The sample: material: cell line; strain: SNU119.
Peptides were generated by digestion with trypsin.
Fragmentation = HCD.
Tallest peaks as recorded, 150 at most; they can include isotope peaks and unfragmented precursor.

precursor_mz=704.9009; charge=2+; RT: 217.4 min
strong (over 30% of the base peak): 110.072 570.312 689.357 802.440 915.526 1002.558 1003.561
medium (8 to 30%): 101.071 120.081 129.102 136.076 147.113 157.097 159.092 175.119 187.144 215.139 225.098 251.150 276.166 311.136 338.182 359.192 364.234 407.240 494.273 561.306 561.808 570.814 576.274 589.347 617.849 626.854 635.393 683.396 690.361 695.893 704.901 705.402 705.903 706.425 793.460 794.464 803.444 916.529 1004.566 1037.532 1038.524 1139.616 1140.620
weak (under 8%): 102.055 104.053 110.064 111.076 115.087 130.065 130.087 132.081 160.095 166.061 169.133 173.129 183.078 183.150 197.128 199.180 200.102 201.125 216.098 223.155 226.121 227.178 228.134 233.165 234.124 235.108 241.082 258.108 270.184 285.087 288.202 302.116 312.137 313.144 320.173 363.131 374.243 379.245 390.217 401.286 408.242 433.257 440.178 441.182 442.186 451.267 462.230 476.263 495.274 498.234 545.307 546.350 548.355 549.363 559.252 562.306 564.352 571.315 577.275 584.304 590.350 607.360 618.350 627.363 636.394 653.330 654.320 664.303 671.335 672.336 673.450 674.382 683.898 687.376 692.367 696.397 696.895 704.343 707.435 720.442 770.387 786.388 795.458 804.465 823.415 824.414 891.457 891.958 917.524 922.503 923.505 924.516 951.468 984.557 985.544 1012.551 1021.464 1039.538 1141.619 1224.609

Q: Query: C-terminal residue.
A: Arginine, i.e. R.

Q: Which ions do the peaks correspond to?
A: imm(E) 102.055, imm(H) 110.072, imm(H) 13C 111.076, a1 129.102, b1 157.097, SI-CO internal 173.129, y1 175.119, IL-CO internal 199.180, SI internal 201.125, LH-CO internal 223.155, HS internal 225.098, IL internal 227.178, LN internal 228.134, LH internal 251.150, b2 270.184, y2 276.166, LHS-H2O internal 320.173, LHS internal 338.182, a3 379.245, b3 407.240, b3 13C 408.242, LHSI internal 451.267, y4 462.230, b4-H2O 476.263, b4 494.273, b4 13C 495.274, y5-NH3 559.252, y10-H2O 2+ 561.306, y10-H2O 2+ 13C 561.808, y10-H2O 2+ 13C2 562.306, y10 2+ 570.312, y10 2+ 13C 570.814, y10 2+ 13C2 571.315, y5 576.274, y5 13C 577.275, b5-H2O 589.347, b5-H2O 13C 590.350, b5 607.360, b11 2+ 617.849, b11 2+ 13C 618.350, y11 2+ 626.854, y6-NH3 672.336, y6 689.357, y6 13C 690.361, precursor-H2O 2+ 695.893, precursor-H2O 2+ 13C 696.397, precursor-H2O 2+ 13C2 696.895, precursor 2+ 704.901, precursor 2+ 13C 705.402, precursor 2+ 13C2 705.903, b6 720.442, y7 802.440, y7 13C 803.444, y8 915.526, y8 13C 916.529, y8 13C2 917.524, y9 1002.558, y9 13C 1003.561, y9 13C2 1004.566, y10 1139.616, y10 13C 1140.620, y10 13C2 1141.619

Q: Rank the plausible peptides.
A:
1) [Carbamyl]-ILHSILLNGETR | almost certain